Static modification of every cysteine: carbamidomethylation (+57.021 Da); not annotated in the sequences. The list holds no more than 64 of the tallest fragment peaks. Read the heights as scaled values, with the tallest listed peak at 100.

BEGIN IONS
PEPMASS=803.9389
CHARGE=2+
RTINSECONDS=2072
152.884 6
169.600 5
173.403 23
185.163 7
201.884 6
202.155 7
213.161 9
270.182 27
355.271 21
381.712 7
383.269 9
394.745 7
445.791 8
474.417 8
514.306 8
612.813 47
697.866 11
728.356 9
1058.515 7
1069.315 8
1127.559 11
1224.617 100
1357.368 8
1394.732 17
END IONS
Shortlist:
- VIGLPGQTIWSHNGK, probability 90%
Modified residues: none
Calculated mass: 1605.8627 Da
Precursor mass error: +0.3 ppm
Backbone bonds with an ion: 5 of 14
From protein: Signal peptidase I (sipT, A0A0D8FXK4)
Taxon: Ferrimicrobium acidiphilum
Residues the ladder does not order: V1-I2, G6-I9, W10-K15
Ions assigned:
| m/z | ion |
|---|---|
| 1224.62 | y11 |
| 612.81 | y11^2+ |
| 270.18 | b3 |
| 355.27 | a4 |
| 1394.73 | y13 |
| 697.87 | y13^2+ |
| 1127.56 | y10 |
| 383.27 | b4 |
| 728.36 | y6 |
| 213.16 | b2 |
| 185.16 | a2 |

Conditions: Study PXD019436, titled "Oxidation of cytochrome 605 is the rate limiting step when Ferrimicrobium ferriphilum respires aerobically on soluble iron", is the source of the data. Material from Ferrimicrobium acidiphilum DSM 19497 was analysed. Recorded for this sample: strain: DSM 19497; material: cells. The peptides result from digestion with trypsin. Acquisition details: instrument Orbitrap Fusion, fragmentation HCD.